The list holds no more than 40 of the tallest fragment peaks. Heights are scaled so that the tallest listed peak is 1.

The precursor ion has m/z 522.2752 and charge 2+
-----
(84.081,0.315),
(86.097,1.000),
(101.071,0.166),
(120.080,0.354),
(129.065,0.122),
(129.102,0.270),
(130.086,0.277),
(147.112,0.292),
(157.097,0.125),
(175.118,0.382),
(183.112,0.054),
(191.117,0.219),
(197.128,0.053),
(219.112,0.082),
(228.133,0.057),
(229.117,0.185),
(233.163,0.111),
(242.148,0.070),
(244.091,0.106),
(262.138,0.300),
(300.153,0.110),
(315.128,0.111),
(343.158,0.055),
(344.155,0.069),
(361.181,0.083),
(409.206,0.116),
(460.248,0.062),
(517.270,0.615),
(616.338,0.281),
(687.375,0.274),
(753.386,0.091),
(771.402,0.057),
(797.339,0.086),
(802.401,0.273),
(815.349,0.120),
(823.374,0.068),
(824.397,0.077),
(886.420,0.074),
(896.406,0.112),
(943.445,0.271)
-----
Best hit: GALDAVGVADR [firm, 99%]
Elemental formula: C43H74N14O16 | Calculated monoisotopic mass: 1042.5407 Da | Bond coverage: 8 of 10 | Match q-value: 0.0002 | Source protein: Small ribosomal subunit protein uS12 (rpsL, A0A0K2G9T8) | Protein positions: 100-110 | Protein's organism: Nitrospira moscoviensis | Observed mass: 1042.536 Da
Peak assignments:
175.118: y1
361.181: y3
460.248: y4
517.270: y5
616.338: y6
687.375: y7
802.401: y8
129.065: b2
242.148: b3
344.155: y3-17
101.071: a2
129.102: VG-28 internal
157.097: VG internal
228.133: AVG internal
229.117: LD internal
300.153: ALD internal
343.158: DAVG internal
86.097: imm L/I

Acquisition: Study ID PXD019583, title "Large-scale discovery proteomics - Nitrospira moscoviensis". Organism(s): Nitrospira moscoviensis. Recorded for this sample: run type: fraction series; strain: M-1; genome: NZ_CP011801.1; material: cells; medium: NOB mineral salts medium with nitrite; setting: membrane bioreactor, steady state; extract: soluble protein fraction, high pH reversed-phase fractionated; fraction: high pH fraction 2. The digestion used trypsin. Note that the instrument was Q Exactive.